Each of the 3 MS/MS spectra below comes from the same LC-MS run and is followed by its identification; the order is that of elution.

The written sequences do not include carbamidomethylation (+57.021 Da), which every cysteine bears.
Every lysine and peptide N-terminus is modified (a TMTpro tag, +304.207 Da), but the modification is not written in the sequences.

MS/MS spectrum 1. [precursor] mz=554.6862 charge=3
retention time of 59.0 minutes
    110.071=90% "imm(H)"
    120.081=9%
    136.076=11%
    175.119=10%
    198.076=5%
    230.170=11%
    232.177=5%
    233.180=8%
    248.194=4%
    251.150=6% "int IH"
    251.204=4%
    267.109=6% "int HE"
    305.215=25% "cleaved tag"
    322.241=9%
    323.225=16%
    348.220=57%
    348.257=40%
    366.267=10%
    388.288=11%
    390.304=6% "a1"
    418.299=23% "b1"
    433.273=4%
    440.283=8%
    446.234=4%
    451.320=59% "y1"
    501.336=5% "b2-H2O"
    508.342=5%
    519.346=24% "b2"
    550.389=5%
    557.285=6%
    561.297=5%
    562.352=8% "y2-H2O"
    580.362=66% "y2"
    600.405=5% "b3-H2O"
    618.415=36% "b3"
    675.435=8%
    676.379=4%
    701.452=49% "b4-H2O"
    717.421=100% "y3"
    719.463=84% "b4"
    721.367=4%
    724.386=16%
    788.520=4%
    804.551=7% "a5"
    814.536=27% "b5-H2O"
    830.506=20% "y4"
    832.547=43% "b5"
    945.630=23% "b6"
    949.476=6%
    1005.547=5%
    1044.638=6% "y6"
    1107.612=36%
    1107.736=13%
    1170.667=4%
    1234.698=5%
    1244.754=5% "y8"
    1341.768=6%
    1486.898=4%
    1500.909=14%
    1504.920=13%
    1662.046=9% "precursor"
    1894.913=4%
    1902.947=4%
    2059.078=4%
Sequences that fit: {"ITVTIIHEK": "99%"}
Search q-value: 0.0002

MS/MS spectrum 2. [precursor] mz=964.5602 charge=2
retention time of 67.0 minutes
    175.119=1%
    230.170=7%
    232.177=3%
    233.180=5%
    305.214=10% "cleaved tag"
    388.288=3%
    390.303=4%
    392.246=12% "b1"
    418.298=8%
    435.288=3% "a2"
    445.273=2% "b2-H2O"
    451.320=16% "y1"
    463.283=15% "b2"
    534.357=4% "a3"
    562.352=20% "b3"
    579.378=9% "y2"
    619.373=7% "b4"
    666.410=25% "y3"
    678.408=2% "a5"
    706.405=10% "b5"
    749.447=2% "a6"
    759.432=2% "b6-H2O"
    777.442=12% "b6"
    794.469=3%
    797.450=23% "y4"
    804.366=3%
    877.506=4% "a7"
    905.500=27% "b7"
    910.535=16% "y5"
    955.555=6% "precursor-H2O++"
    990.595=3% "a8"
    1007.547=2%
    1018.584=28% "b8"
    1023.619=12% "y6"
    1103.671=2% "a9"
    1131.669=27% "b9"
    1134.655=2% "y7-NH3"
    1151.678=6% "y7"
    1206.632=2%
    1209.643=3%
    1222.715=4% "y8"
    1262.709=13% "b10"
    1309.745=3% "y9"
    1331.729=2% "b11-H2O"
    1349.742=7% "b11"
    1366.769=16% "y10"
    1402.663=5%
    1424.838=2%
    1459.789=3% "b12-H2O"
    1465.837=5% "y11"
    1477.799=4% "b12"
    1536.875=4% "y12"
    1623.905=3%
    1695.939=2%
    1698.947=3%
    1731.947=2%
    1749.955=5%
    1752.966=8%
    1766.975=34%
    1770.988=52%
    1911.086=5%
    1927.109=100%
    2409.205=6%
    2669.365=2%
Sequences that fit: {"SAVGSAQLLMSQK": "99%"}
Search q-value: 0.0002

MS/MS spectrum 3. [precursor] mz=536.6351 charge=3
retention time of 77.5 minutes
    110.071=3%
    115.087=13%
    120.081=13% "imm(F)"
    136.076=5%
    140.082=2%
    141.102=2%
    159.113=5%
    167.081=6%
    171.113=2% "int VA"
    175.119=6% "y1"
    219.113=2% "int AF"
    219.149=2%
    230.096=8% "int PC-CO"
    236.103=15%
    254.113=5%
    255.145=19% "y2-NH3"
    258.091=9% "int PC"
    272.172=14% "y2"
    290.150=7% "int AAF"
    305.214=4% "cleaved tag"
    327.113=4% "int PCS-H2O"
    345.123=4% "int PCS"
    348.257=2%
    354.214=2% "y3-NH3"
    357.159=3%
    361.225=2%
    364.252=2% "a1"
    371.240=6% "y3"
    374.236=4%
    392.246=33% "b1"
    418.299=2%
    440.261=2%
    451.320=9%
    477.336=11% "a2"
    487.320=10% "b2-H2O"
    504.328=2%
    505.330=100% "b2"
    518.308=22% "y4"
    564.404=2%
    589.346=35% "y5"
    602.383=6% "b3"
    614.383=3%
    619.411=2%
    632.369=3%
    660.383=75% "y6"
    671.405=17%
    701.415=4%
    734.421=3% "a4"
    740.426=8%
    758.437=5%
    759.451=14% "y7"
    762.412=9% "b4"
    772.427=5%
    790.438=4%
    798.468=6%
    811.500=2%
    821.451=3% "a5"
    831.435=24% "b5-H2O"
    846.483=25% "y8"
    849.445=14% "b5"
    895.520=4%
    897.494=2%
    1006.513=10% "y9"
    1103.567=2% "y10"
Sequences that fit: {"SIPCSVAAFVPR": "99%"}
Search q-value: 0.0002 | Species: Rattus norvegicus

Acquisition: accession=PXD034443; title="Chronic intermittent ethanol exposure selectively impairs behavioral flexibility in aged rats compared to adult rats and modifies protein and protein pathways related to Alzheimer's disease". Taxonomy: Rattus norvegicus. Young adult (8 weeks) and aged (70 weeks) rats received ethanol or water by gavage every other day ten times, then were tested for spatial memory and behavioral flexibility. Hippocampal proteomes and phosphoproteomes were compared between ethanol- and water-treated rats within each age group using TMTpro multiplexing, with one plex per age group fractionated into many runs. Experimental condition: material: hippocampus; time: aged (70 weeks old at start); tmt mix: ethanol gavage and water gavage rats; fraction: 14. Digestion protease: trypsin. The measurements were made on Q Exactive HF.